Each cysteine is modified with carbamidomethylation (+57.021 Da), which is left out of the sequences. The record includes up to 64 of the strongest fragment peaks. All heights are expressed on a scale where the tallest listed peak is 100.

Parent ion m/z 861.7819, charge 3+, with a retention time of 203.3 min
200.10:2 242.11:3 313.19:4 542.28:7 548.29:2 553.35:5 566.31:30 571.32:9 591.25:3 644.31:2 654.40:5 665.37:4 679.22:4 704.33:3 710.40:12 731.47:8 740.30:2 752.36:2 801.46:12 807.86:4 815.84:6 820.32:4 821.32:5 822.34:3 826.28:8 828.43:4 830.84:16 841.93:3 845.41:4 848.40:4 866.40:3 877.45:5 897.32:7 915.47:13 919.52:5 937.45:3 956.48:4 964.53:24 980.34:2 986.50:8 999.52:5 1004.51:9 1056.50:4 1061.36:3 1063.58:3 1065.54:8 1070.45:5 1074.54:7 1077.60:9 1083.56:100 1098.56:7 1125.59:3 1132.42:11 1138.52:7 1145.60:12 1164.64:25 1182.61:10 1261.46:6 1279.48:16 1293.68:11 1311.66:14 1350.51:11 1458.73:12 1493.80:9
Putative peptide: GAALINDALGTQFEVPASYVPHNAK (prob. 0.90)
Mods: none; Calculated monoisotopic mass: 2582.3129 Da; Precursor mass error: +4.2 ppm; Bond coverage: 11 of 24; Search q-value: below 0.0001; From protein: Putative transmembrane protein (BN1205_016920, B9Q5Q9); Residues: 126-150; Organism: Toxoplasma gondii; Neutral mass: 2582.324 Da; Residues whose order the peaks leave open: G1-A3, I5-Q12, P21-K25
Fragment annotation:
200.10 2 b3
242.11 3 none
313.19 4 b4
542.28 7 y10 2+
548.29 2 none
553.35 5 none
566.31 30 y5
571.32 9 none
591.25 3 none
644.31 2 none
654.40 5 none
665.37 4 y6
679.22 4 none
704.33 3 none
710.40 12 none
731.47 8 none
740.30 2 none
752.36 2 none
801.46 12 none
807.86 4 none
815.84 6 none
820.32 4 none
821.32 5 none
822.34 3 none
826.28 8 none
828.43 4 y7
830.84 16 none
841.93 3 none
845.41 4 none
848.40 4 none
866.40 3 none
877.45 5 none
897.32 7 none
915.47 13 y8
919.52 5 none
937.45 3 none
956.48 4 y18-NH3 2+
964.53 24 none
980.34 2 none
986.50 8 y9
999.52 5 none
1004.51 9 none
1056.50 4 none
1061.36 3 none
1063.58 3 none
1065.54 8 y10-H2O
1070.45 5 none
1074.54 7 none
1077.60 9 none
1083.56 100 y10
1098.56 7 none
1125.59 3 b12
1132.42 11 none
1138.52 7 none
1145.60 12 none
1164.64 25 none
1182.61 10 y11
1261.46 6 none
1279.48 16 none
1293.68 11 none
1311.66 14 y12
1350.51 11 none
1458.73 12 y13
1493.80 9 none

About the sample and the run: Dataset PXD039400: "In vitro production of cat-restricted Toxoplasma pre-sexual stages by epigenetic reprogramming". Species in the dataset: Homo sapiens and Toxoplasma gondii RH. Sample conditions: strain: RH AP2XII-1 mAID / AP2XI-2 mAID; material: infected human foreskin fibroblast cells; genotype: AP2XII-1 and AP2XI-2 conditional double knockdown (auxin-inducible degron); treatment: indole-3-acetic acid (AP2 depletion); time: 48 h; medium: DMEM with 10% fetal bovine serum. The digesting enzyme was trypsin. What were the spectra measured on? Q Exactive HF.